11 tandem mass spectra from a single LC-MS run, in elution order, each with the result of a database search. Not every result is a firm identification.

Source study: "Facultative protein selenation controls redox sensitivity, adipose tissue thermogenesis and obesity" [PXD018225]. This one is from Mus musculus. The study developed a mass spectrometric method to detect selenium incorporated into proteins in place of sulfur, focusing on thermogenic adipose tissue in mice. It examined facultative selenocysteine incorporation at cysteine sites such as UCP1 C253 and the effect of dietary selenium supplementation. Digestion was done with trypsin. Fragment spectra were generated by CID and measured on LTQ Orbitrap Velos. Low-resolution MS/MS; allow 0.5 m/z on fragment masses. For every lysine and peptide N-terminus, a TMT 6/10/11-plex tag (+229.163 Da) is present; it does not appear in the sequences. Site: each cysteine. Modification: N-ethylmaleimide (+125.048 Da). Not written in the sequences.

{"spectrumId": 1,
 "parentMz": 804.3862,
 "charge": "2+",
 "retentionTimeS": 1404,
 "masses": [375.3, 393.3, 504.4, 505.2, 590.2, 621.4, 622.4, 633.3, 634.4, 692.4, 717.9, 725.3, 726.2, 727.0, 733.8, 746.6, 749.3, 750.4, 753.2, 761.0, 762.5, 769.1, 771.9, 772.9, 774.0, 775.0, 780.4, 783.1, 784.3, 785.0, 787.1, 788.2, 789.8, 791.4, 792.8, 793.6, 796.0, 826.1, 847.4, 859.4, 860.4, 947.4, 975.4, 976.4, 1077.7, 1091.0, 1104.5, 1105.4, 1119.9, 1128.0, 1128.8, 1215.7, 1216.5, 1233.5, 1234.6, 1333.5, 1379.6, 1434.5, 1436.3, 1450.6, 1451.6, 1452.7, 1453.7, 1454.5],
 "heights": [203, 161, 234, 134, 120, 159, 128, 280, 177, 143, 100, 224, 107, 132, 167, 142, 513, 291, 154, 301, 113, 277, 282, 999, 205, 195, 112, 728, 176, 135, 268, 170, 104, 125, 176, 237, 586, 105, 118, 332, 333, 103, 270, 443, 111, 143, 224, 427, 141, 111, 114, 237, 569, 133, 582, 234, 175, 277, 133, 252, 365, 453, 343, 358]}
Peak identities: 375.3 (y3), 393.3 (b1), 504.4 (y4), 621.4 (b2), 633.3 (y5), 749.3 (b3), 750.4 (b3 isotope), 762.5 (y6), 859.4 (y7), 975.4 (b5), 1104.5 (b6), 1215.7 (y9), 1216.5 (b7-17), 1233.5 (b7)
Interpretation: YCQPEEEVTR, probability 0.99
Modified residues: only the fixed ones
Species: Mus musculus
Observed mass: 1606.758 Da
Order not fixed by the main ion series: V8-R10

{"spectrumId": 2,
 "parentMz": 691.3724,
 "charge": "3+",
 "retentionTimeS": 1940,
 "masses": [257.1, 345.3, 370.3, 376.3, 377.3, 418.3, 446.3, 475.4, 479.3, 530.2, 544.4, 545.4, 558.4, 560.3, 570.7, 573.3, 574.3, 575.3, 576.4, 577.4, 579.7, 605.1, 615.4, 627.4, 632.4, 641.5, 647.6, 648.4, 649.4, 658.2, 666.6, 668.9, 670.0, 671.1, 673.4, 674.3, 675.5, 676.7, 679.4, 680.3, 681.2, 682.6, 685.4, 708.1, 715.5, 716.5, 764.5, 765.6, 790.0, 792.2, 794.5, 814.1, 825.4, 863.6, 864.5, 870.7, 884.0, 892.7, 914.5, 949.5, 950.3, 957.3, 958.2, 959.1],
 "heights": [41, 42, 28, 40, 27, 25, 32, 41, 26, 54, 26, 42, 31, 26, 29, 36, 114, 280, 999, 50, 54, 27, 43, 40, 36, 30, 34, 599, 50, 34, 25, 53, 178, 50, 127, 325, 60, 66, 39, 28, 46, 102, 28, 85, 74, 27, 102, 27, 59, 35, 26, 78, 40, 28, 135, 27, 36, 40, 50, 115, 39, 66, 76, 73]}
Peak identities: 345.3 (y3), 446.3 (y4), 544.4 (b3), 545.4 (y5), 708.1 (b12(2+)), 715.5 (y7), 716.5 (y7 isotope), 764.5 (b13(2+)), 864.5 (b15(2+)), 914.5 (y9), 949.5 (b17(2+))
Interpretation: NAESDQQGVAQGIVTGIR, probability 0.90
Modified residues: only the fixed ones
Species: Mus musculus
Observed mass: 2071.095 Da
Order not fixed by the main ion series: N1-E3, S4-V9, A10-Q11, G16-I17

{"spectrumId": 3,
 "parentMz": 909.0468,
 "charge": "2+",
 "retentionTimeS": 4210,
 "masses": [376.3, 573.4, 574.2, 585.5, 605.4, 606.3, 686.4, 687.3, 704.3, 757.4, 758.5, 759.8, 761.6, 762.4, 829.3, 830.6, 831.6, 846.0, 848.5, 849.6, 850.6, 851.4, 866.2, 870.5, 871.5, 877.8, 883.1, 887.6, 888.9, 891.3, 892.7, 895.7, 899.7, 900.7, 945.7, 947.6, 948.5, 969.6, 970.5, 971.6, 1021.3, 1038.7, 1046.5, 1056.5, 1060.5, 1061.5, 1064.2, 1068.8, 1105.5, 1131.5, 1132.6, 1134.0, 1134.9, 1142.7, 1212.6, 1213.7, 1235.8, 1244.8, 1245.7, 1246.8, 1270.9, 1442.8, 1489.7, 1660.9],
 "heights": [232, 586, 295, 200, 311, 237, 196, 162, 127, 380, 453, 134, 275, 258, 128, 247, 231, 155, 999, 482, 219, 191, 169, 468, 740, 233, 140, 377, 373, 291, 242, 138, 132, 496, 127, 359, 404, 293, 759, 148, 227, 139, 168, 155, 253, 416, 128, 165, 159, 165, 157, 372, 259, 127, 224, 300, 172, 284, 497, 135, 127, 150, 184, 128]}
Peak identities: 376.3 (y1), 573.4 (b3), 574.2 (b3 isotope), 605.4 (y4), 686.4 (b4), 704.3 (y5), 757.4 (b5), 761.6 (y6), 848.5 (y7), 849.6 (y7 isotope), 870.5 (b6), 947.6 (y8), 969.6 (b7), 1038.7 (b8-18), 1056.5 (b8), 1212.6 (b10), 1244.8 (y11)
Interpretation: VEDLALVSGVGATK, probability 0.99
Modified residues: only the fixed ones
Species: Mus musculus
Observed mass: 1816.079 Da
Order not fixed by the main ion series: V1-D3, G11-T13

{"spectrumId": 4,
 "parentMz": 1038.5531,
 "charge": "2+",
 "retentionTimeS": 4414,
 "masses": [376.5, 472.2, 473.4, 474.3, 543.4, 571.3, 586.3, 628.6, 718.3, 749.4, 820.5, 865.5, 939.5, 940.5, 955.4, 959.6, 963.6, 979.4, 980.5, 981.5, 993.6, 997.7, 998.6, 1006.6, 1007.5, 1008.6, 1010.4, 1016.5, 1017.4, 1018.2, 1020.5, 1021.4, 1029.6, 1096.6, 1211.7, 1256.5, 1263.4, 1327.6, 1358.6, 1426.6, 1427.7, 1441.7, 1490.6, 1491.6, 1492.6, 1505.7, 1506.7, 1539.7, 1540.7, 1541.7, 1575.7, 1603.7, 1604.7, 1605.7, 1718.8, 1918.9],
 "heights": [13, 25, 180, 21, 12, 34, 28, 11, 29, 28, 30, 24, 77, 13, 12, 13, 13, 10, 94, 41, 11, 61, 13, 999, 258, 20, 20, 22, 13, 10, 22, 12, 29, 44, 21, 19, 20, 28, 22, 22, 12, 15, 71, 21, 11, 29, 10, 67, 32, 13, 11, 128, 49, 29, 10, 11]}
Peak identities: 472.2 (b2), 473.4 (y2), 474.3 (y2 isotope), 571.3 (b3), 586.3 (y3), 718.3 (b4), 749.4 (y4), 820.5 (y5), 865.5 (b5), 980.5 (b6), 981.5 (b6 isotope), 1029.6 (precursor-18(2+)), 1096.6 (y7), 1211.7 (y8), 1327.6 (b9), 1358.6 (y9), 1490.6 (b10), 1491.6 (b10 isotope), 1505.7 (y10), 1506.7 (y10 isotope), 1603.7 (b11), 1604.7 (b11 isotope)
Interpretation: QNVFFDM[+15.9949]EAYLPK, probability 0.99
Modified residues: oxidation on M7
Species: Mus musculus
Observed mass: 2075.092 Da
Order not fixed by the main ion series: Q1-N2, M7-E8, P12-K13

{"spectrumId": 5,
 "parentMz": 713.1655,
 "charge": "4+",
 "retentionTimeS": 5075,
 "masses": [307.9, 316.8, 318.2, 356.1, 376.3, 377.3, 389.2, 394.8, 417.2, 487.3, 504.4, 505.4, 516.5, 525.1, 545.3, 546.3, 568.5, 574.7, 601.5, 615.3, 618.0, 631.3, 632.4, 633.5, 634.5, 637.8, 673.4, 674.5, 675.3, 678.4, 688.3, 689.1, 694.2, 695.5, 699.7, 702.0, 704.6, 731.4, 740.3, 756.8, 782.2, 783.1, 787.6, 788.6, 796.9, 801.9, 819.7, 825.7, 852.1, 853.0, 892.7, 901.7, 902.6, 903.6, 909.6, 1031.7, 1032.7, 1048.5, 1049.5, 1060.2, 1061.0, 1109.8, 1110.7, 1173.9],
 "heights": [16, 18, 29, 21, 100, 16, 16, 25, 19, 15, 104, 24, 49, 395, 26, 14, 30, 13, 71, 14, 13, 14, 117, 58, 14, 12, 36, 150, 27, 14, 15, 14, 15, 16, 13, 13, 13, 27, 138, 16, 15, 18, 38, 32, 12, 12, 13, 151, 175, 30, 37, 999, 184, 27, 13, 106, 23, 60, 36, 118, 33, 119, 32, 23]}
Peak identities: 376.3 (y1), 377.3 (y1 isotope), 394.8 (y5(2+)), 504.4 (y2), 505.4 (y2 isotope), 525.1 (y7(2+)), 632.4 (y3), 633.5 (y3 isotope), 674.5 (b7(2+)), 731.4 (y4), 787.6 (b9(2+)), 852.1 (b10(2+)), 892.7 (b11-18(2+)), 901.7 (b11(2+)), 1031.7 (b13(2+)), 1048.5 (y7), 1049.5 (y7 isotope), 1060.2 (b14(2+)), 1109.8 (b15(2+)), 1173.9 (b16(2+))
Interpretation: EKLLEYLPEEVPYGVQQK, probability 0.99
Modified residues: only the fixed ones
Observed mass: 2848.633 Da
Order not fixed by the main ion series: E1-L7, P8-E9, P12-Y13

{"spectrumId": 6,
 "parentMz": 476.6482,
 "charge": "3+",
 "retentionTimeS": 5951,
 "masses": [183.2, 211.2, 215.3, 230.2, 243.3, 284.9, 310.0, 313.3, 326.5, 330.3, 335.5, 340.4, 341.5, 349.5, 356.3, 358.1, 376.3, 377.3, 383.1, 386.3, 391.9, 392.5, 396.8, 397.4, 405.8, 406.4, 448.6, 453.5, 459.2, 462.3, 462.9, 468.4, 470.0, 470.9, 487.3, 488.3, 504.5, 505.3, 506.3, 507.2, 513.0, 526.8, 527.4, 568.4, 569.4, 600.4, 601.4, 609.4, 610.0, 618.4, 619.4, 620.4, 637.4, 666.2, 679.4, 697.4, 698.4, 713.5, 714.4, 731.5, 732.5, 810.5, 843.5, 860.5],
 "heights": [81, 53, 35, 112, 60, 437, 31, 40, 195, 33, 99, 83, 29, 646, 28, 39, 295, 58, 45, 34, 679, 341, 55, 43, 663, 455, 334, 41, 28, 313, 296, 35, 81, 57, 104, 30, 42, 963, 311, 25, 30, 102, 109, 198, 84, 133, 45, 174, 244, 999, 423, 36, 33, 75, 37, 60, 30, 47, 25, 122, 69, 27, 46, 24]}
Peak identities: 376.3 (y1), 377.3 (y1 isotope), 405.8 (b6(2+)), 462.3 (b7(2+)), 487.3 (y2-18), 505.3 (y2), 506.3 (y2 isotope), 526.8 (b8(2+)), 600.4 (b4), 618.4 (y3), 619.4 (y3 isotope), 713.5 (b5), 714.4 (b5 isotope)
Interpretation: VLASLPLEK, probability 0.65; VLASLLPEK, probability 0.05; something unlisted, probability 0.30
The order of two neighbouring residues is in doubt.
Observed mass: 1426.923 Da

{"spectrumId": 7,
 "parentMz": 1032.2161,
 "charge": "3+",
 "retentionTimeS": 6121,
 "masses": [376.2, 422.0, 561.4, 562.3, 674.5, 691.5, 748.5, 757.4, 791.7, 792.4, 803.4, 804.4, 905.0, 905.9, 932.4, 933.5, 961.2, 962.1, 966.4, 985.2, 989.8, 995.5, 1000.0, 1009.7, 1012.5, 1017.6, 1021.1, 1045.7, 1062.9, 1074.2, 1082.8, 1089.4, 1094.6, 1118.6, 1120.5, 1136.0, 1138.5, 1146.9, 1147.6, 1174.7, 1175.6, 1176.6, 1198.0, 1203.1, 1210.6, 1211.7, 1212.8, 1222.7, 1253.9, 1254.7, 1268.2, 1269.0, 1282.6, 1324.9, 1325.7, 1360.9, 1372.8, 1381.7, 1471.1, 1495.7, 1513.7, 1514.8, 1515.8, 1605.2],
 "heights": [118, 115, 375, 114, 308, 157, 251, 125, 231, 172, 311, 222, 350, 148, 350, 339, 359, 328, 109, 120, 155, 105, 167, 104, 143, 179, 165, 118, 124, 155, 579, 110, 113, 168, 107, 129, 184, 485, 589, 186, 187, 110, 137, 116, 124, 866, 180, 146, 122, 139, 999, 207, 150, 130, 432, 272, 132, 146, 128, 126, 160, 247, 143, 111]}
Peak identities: 376.2 (y1), 422.0 (b4(2+)), 561.4 (y3), 562.3 (y3 isotope), 674.5 (y4), 757.4 (y11(2+)), 803.4 (y5), 932.4 (y6), 961.2 (b13(2+)), 1045.7 (y7), 1118.6 (b6), 1146.9 (b16(2+)), 1174.7 (y8), 1175.6 (y18-18(2+)), 1324.9 (b19(2+)), 1513.7 (y11)
Interpretation: RLCDLYYVNSPELELEELNAK, probability 0.99
Modified residues: only the fixed ones
Species: Mus musculus
Observed mass: 3093.626 Da
Order not fixed by the main ion series: R1-D4, L5-Y6, Y7-S10, P11-L13

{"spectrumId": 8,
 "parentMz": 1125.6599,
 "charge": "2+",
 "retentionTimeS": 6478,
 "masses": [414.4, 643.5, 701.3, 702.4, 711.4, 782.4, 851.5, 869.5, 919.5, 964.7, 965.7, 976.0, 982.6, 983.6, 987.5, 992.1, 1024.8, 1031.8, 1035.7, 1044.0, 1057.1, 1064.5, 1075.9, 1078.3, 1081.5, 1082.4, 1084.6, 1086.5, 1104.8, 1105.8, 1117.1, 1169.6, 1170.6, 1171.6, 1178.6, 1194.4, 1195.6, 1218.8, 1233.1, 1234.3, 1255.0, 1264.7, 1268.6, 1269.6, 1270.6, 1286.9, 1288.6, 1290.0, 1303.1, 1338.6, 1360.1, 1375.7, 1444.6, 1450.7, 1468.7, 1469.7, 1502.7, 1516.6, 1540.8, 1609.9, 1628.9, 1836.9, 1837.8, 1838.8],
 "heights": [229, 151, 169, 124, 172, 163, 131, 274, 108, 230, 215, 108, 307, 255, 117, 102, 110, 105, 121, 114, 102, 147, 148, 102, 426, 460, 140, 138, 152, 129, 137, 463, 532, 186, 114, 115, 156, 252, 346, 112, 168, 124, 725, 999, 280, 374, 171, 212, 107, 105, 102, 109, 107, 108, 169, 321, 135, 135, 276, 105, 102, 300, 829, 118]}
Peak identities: 414.4 (b2), 701.3 (y7), 711.4 (b5), 782.4 (b6), 851.5 (b7-18), 869.5 (b7), 919.5 (y19(2+)), 964.7 (b8-18), 976.0 (y20(2+)), 982.6 (b8), 987.5 (y10), 1171.6 (y12), 1268.6 (y13), 1468.7 (y15), 1628.9 (b15-18), 1836.9 (y19)
Interpretation: ALPSLASLPALASQPALASSR, probability 0.90
Modified residues: only the fixed ones
Species: Mus musculus
Observed mass: 2249.305 Da
Order not fixed by the main ion series: P3-L5, A10-L11, A12-Q14, P15-R21

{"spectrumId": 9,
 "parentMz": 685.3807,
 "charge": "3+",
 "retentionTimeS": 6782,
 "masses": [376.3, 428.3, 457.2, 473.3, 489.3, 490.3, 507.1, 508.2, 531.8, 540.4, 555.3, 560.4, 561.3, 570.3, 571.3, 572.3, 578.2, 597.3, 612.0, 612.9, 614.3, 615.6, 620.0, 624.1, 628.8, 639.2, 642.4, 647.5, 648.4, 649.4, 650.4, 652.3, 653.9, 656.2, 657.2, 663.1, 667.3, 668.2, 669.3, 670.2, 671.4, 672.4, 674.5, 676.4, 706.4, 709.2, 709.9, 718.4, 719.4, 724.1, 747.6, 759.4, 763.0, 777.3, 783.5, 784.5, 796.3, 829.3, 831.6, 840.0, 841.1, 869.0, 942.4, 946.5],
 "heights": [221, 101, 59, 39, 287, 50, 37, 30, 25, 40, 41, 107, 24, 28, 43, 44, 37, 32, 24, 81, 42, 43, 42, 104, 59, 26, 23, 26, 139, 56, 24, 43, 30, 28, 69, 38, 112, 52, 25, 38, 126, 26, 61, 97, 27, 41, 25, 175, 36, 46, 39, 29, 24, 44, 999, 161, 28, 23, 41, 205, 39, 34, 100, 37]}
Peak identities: 376.3 (y1), 489.3 (y2), 560.4 (y3), 561.3 (y3 isotope), 612.9 (b8(2+)), 648.4 (b9(2+)), 671.4 (y4-17), 672.4 (y4-17 isotope), 718.4 (b4), 719.4 (b4 isotope), 783.5 (b12(2+)), 946.5 (b6)
Interpretation: FMPIPMYDAAQALK, probability 0.99
Modified residues: only the fixed ones
Species: Mus musculus
Observed mass: 2053.120 Da
Order not fixed by the main ion series: F1-I4, P5-M6, Y7-D8, A10-Q11

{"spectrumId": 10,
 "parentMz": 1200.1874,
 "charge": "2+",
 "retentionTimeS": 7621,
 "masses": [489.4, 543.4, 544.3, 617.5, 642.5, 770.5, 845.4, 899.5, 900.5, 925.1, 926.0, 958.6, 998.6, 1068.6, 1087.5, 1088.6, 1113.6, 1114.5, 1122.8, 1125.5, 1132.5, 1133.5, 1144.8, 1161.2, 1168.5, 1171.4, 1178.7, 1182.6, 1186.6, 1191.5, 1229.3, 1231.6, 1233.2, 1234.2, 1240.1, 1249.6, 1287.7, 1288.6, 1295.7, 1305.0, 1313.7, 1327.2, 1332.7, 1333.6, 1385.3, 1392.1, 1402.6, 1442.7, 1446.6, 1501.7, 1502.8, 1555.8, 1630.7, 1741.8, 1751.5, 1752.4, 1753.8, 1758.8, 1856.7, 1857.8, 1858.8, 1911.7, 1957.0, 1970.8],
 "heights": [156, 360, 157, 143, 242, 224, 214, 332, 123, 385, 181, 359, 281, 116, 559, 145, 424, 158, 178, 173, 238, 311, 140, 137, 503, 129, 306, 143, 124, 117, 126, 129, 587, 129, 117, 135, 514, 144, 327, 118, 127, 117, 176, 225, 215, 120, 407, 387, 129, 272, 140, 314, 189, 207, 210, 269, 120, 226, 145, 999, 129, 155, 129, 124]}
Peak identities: 489.4 (y2), 543.4 (b3), 544.3 (b3 isotope), 1132.5 (y7), 1168.5 (b9), 1231.6 (y8), 1249.6 (b10-18), 1332.7 (y9), 1741.8 (y13-18), 1856.7 (y14)
Interpretation: SILPSNLLTVCQEGTLK, probability 0.90
Modified residues: only the fixed ones
Species: Mus musculus
Observed mass: 2398.360 Da
Order not fixed by the main ion series: S1-L3, P4-L8, C11-T15, L16-K17

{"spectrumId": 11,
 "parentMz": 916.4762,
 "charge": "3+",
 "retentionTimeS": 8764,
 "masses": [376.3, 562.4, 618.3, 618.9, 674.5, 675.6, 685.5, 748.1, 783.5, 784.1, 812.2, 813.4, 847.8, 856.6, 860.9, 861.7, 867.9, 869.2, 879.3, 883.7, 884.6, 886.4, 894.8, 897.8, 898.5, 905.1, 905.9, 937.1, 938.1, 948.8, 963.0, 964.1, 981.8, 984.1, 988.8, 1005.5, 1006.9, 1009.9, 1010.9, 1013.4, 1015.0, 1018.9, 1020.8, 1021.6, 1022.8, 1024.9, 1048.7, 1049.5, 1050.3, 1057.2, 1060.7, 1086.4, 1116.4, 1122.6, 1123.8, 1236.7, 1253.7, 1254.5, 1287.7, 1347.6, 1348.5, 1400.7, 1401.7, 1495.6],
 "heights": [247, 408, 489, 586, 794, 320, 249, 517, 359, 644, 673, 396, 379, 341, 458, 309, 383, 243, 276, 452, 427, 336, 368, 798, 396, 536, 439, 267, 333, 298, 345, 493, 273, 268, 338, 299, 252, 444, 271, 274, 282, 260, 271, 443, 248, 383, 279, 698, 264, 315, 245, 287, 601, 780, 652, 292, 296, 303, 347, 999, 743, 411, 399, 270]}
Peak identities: 674.5 (y12(2+)), 748.1 (y13(2+)), 847.8 (y15(2+)), 879.3 (b14(2+)), 897.8 (y16(2+)), 1009.9 (b16(2+)), 1048.7 (y9), 1116.4 (b18(2+)), 1236.7 (b9-17), 1253.7 (b9), 1347.6 (y12), 1348.5 (y12 isotope), 1400.7 (b10), 1401.7 (b10 isotope)
Interpretation: LIAQACVSIFPDSGNFNVDNIR, probability 0.60; something unlisted, probability 0.40
Observed mass: 2746.407 Da